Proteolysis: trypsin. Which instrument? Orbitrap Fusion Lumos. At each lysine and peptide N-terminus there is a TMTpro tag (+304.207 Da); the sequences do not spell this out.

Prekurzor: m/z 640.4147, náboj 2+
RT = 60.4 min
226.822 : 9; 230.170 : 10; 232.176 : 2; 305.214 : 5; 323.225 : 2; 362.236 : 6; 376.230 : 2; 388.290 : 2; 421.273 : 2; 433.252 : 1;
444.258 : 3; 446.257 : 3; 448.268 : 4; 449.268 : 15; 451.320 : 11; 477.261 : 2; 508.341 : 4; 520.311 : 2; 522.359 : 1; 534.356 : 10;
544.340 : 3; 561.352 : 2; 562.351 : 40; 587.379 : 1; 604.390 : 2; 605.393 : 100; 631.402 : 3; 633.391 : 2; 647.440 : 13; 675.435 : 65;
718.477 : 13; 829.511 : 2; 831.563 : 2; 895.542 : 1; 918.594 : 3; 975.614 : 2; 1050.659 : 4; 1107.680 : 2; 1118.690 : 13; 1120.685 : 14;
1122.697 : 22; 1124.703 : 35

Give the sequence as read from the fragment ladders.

A neutral mass of 1278.815 Da follows from the precursor at m/z 640.4147 with charge 2+.

With water plus a proton (19.018) as the starting point, the y ladder from the C-terminus reads:
y1 451.320: +432.302 = K(+304.21)
y2 508.341: +57.021 = G
y3 605.393: +97.052 = P
y4 718.477: +113.084 = L/I
y5 831.563: +113.086 = L/I
y6 918.594: +87.031 = S
Difference between MH+ and the last y ion: 361.23 = G with the terminal +304.21

b ladder from the N-terminus, baseline proton = 1.007:
b1 362.236: +361.229 = G with the terminal +304.21
b2 449.268: +87.032 = S
b3 562.351: +113.083 = L/I
b4 675.435: +113.084 = L/I
b6 829.511: +154.076 = a gap that could be G + P
Mass difference, last b ion to MH+ minus H2O: 432.30 = K(+304.21)

The spectrum is assigned to GSLLPGK, calculated mass 1278.816 Da. Caveat: nothing in these steps tells L from I.

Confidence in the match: good
Competing matches: GSILPGK - speculative
Annotation for the first candidate: 605.393 (y3); 675.435 (b4); 562.351 (b3); 449.268 (b2); 718.477 (y4); 647.440 (a4); 451.320 (y1); 534.356 (a3); 362.236 (b1); 305.214 (whole tag); 508.341 (y2); 918.594 (y6); 544.340 (b3-18); 831.563 (y5); 829.511 (b6); 421.273 (a2); 587.379 (y3-18)